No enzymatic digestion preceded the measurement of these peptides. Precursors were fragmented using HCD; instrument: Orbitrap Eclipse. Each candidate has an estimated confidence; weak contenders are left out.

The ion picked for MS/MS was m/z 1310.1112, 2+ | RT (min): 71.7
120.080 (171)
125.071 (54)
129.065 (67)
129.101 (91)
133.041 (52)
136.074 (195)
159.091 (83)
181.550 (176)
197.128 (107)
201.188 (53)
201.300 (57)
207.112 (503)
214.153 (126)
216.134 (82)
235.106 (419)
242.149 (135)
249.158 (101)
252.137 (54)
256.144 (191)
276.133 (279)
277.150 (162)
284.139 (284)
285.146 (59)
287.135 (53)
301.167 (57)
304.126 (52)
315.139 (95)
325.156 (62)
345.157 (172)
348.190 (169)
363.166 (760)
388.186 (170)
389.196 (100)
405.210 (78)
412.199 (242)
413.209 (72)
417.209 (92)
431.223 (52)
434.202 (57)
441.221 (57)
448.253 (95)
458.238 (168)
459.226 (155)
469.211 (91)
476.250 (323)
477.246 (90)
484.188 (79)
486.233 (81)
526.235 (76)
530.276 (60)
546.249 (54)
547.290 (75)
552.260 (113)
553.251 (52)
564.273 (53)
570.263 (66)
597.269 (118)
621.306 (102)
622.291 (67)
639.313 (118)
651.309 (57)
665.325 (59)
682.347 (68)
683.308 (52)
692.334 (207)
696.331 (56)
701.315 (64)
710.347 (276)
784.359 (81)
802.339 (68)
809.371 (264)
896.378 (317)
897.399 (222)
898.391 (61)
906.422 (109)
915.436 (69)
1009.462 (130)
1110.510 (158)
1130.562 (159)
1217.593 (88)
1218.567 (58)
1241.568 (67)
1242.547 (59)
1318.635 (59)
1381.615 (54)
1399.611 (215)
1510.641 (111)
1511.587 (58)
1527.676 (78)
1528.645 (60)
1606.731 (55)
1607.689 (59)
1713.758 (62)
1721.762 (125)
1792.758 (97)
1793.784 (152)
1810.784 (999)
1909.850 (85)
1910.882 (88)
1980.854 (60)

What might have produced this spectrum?
* SFQIYAVPWQGTMTLSKSTC[+57.0215]QDA	high

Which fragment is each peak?
imm(F) = 120.080, imm(Y) = 136.074, imm(W) = 159.091, internal VP = 197.128, a(2) = 207.112, internal QI-28 = 214.153, internal SK = 216.134, b(2) = 235.106, internal QI = 242.149, internal PW-28 = 256.144, internal FQ = 276.133, internal PW = 284.139, internal QGT = 287.135, b(3)-18 = 345.157, internal IYA = 348.190, b(3) = 363.166, internal QIY = 405.210, internal PWQ = 412.199, a(4) = 448.253, b(4)-18 = 458.238, b(4)-17 = 459.226, b(4) = 476.250, internal PWQGT = 570.263, b(5)-18 = 621.306, b(5)-17 = 622.291, b(5) = 639.313, b(6)-18 = 692.334, b(6) = 710.347, y(8) = 896.378, y(16)-17^2 = 897.399, y(9) = 1009.462, y(10) = 1110.510, y(13)-18 = 1381.615, y(13) = 1399.611, y(14)-17 = 1510.641, y(14) = 1527.676, y(15) = 1713.758, y(16)-17 = 1793.784

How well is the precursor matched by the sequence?
The theoretical m/z is 1310.1145, which gives an error of -2.5 ppm.

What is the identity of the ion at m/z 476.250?
The annotation at m/z 476.250 is b(4), which stands for the first 4 residues (SFQI), charge 1+.